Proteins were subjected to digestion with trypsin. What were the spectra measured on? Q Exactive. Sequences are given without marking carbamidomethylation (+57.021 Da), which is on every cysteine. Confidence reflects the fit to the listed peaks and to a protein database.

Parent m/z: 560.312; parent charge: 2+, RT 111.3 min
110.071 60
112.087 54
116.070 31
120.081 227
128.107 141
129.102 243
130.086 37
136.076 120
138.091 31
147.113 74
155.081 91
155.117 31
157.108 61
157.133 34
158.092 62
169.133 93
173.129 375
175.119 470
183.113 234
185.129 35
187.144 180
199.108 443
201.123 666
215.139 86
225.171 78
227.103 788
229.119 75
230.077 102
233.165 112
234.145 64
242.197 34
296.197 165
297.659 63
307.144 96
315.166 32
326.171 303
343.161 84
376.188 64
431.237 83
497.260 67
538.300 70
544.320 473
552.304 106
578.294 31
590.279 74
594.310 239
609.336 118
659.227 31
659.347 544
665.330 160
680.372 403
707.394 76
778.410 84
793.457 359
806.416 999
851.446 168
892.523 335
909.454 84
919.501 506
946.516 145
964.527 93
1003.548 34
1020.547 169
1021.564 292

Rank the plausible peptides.
VTIFDLQQR 0.99

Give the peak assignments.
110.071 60 unknown
112.087 54 imm R-NH3
116.070 31 unknown
120.081 227 imm F
128.107 141 unknown
129.102 243 unknown
130.086 37 unknown
136.076 120 unknown
138.091 31 unknown
147.113 74 unknown
155.081 91 unknown
155.117 31 unknown
157.108 61 y1-H2O
157.133 34 unknown
158.092 62 y1-NH3
169.133 93 unknown
173.129 375 a2
175.119 470 y1
183.113 234 b2-H2O
185.129 35 unknown
187.144 180 int. TI-CO
199.108 443 unknown
201.123 666 b2
215.139 86 int. TI
225.171 78 unknown
227.103 788 unknown
229.119 75 int. DL
230.077 102 unknown
233.165 112 unknown
234.145 64 unknown
242.197 34 unknown
296.197 165 b3-H2O
297.659 63 unknown
307.144 96 unknown
315.166 32 unknown
326.171 303 unknown
343.161 84 unknown
376.188 64 int. IFD
431.237 83 y3
497.260 67 unknown
538.300 70 unknown
544.320 473 y4
552.304 106 unknown
578.294 31 unknown
590.279 74 unknown
594.310 239 unknown
609.336 118 unknown
659.227 31 unknown
659.347 544 y5
665.330 160 unknown
680.372 403 unknown
707.394 76 unknown
778.410 84 unknown
793.457 359 unknown
806.416 999 y6
851.446 168 unknown
892.523 335 unknown
909.454 84 unknown
919.501 506 y7
946.516 145 unknown
964.527 93 unknown
1003.548 34 unknown
1020.547 169 y8
1021.564 292 unknown

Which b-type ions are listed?
b2.